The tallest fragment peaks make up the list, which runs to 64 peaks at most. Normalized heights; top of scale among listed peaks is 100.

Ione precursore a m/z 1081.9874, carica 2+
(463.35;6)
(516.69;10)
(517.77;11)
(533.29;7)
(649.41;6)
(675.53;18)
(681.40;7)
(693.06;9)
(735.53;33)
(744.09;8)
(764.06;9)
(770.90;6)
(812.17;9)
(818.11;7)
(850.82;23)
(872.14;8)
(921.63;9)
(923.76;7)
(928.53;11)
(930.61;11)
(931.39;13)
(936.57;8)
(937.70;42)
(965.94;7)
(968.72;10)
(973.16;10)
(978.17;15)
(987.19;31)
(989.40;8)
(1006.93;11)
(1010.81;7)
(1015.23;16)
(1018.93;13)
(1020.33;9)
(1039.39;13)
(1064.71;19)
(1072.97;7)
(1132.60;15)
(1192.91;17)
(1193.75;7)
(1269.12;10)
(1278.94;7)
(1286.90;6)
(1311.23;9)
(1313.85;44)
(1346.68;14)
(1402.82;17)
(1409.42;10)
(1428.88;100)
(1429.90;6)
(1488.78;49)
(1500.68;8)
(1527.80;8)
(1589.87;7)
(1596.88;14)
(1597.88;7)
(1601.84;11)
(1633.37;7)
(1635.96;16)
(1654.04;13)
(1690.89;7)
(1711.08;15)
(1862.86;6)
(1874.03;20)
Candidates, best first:
* FWEVISDEHGIDPAGGYVGD | 99%
Formula: C98H135N23O33
Cleavages seen: 11 of 19
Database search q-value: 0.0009
Taxon: Homo sapiens
What each peak is: 1428.88 -> b12, 1488.78 -> y15, 1313.85 -> b11, 937.70 -> b17²⁺, 735.53 -> y8, 987.19 -> b18²⁺, 850.82 -> y9, 1874.03 -> b17, 675.53 -> b5, 1635.96 -> b15-H2O, 1711.08 -> b16, 1596.88 -> b14, 1654.04 -> b15, 1006.93 -> b8 or b19-H2O²⁺, 1601.84 -> y16, 1597.88 -> b14 13C, 1429.90 -> b12 13C, 463.35 -> b3, 1286.90 -> y13

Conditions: The biological source of the sample is Homo sapiens. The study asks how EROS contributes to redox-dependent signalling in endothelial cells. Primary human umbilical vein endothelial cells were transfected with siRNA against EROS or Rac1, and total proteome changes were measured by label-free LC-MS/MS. Digestion protease: trypsin. Which instrument and fragmentation? LTQ Orbitrap Elite and CID. Fragments were measured at unit resolution, so match them within 0.5 m/z.